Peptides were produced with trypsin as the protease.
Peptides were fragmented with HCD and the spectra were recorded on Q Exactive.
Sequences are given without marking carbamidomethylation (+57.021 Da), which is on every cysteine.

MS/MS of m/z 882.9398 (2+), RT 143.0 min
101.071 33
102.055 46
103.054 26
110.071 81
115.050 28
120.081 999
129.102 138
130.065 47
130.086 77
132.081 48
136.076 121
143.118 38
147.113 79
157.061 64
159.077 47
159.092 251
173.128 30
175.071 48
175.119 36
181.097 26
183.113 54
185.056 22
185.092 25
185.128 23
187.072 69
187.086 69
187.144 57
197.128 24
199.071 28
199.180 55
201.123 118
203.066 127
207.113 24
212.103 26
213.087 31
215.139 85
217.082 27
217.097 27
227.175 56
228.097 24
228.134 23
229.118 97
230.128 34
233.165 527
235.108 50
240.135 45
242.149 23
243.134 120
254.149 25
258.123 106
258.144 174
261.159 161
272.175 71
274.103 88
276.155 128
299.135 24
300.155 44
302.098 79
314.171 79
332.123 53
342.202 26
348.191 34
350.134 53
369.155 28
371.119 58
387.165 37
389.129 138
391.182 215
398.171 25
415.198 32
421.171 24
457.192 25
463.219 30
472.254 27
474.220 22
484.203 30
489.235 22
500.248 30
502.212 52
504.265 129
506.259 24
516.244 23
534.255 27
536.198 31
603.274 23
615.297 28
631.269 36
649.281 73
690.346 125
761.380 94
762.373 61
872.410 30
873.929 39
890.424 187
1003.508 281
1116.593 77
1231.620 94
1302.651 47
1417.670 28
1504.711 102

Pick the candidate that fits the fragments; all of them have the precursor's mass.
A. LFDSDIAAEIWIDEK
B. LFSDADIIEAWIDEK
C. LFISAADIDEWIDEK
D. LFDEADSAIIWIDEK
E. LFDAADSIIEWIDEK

B. b and y ions matched: 11 for A, 19 for B, 7 for C, 7 for D and 7 for E.

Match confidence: confident, 99%
Marked peaks: 147.11 (y1) | 276.16 (y2) | 391.18 (y3) | 504.27 (y4) | 690.35 (y5) | 761.38 (y6) | 890.42 (y7) | 1003.51 (y8) | 1116.59 (y9) | 1231.62 (y10) | 1302.65 (y11) | 1417.67 (y12) | 1504.71 (y13) | 261.16 (b2) | 348.19 (b3) | 463.22 (b4) | 534.26 (b5) | 649.28 (b6) | 762.37 (b7) | 129.10 (y1-18) | 130.09 (y1-17) | 258.14 (y2-18) | 872.41 (y7-18) | 516.24 (b5-18) | 631.27 (b6-18) | 233.17 (a2) | 506.26 (a5) | 873.93 (parent-18^2) | 159.08 (internal DA-28) | 175.07 (internal SD-28) | 185.06 (internal SD-18) | 187.07 (internal DA) | 199.18 (internal II-28) | 201.12 (internal DI-28) | 203.07 (internal SD) | 207.11 (internal FS-28) | 215.14 (internal IE-28) | 217.10 (internal FS-18) | 227.18 (internal II) | 229.12 (internal DI) | 230.13 (internal AW-28) | 235.11 (internal FS) | 243.13 (internal IE) | 258.12 (internal AW) | 274.10 (internal SDA) | 300.16 (internal ADI) | 302.10 (internal DAD) | 314.17 (internal IEA) | 332.12 (internal FSD-18) | 342.20 (internal DII) | 350.13 (internal FSD) | 369.16 (internal EAW-18) | 387.17 (internal EAW) | 389.13 (internal SDAD) | 415.20 (internal WID) | 421.17 (internal FSDA) | 500.25 (internal IEAW) | 102.06 (immonium E) | 120.08 (immonium F) | 159.09 (immonium W)